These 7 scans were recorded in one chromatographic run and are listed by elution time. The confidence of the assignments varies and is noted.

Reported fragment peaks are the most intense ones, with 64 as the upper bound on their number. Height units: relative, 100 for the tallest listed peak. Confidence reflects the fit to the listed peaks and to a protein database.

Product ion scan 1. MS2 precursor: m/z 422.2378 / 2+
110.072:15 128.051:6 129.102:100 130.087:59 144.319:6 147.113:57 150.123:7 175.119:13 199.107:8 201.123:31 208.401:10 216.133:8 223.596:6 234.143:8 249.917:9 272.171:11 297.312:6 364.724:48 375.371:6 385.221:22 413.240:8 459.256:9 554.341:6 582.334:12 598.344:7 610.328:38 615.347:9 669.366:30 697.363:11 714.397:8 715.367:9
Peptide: DLRPAGSK
ID confidence: 0.80
Could also be: anything else (confidence 0.20)
Peaks accounted for: y1 = 147.113, y2 = 234.143, y5 = 459.256, y6 = 615.347, y7²⁺ = 364.724, b3 = 385.221, b6 = 610.328, b7 = 697.363, y1-H2O = 129.102, y1-NH3 = 130.087, y2-H2O = 216.133, a2 = 201.123, a6 = 582.334, a7 = 669.366

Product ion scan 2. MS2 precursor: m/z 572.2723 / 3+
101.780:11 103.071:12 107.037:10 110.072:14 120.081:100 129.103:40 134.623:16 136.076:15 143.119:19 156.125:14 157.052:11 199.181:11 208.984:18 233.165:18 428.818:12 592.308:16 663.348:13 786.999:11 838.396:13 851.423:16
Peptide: FLDTSHYSTAGSSSVR
ID confidence: 0.60
Could also be: anything else (confidence 0.40)
Peaks accounted for: y6 = 592.308, y7 = 663.348, y9 = 851.423, a2 = 233.165, H immonium = 110.072, F immonium = 120.081, Y immonium = 136.076

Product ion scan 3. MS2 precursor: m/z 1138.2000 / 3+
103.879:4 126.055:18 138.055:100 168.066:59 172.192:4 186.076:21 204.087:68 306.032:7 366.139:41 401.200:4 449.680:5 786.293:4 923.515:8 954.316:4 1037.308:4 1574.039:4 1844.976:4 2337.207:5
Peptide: none found

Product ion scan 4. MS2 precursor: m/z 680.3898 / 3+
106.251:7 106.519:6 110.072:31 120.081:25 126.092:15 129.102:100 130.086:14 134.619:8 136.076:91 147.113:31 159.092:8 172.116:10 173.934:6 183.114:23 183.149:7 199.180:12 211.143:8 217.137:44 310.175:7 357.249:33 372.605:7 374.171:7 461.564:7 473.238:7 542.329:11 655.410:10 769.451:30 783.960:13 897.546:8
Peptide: [Gln->pyro-Glu]-QVYVDKLAELKNLGQPIK
ID confidence: 0.90
Peaks accounted for: y1 = 147.113, y3 = 357.249, y5 = 542.329, y6 = 655.410, y7 = 769.451, y8 = 897.546, y14²⁺ = 783.960, b3 = 374.171, b4 = 473.238, y1-H2O = 129.102, y1-NH3 = 130.086, a2 = 183.114, int. PI-CO = 183.149, int. PI = 211.143, Y immonium = 136.076

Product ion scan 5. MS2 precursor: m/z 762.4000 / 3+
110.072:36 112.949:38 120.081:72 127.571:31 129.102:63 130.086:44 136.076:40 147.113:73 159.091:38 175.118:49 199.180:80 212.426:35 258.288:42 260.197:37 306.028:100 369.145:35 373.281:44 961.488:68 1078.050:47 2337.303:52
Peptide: unidentified

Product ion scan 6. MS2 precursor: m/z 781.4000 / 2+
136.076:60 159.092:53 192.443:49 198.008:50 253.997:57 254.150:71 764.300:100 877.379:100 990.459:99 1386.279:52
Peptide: no confident match

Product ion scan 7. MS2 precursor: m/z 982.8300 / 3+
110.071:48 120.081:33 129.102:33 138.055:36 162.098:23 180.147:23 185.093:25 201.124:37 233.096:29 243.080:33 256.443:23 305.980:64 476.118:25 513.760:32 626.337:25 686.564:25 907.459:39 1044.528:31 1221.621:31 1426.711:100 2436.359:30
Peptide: unknown

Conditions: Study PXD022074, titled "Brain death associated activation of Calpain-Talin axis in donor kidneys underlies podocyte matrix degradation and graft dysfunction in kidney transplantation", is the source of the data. The sample analysed here came from Homo sapiens. Recorded for this sample: run type: fraction series; material: kidney cortex biopsy, pooled; fraction: gel slice 07. The protein sample was treated with trypsin for digestion. MS used: Q Exactive HF.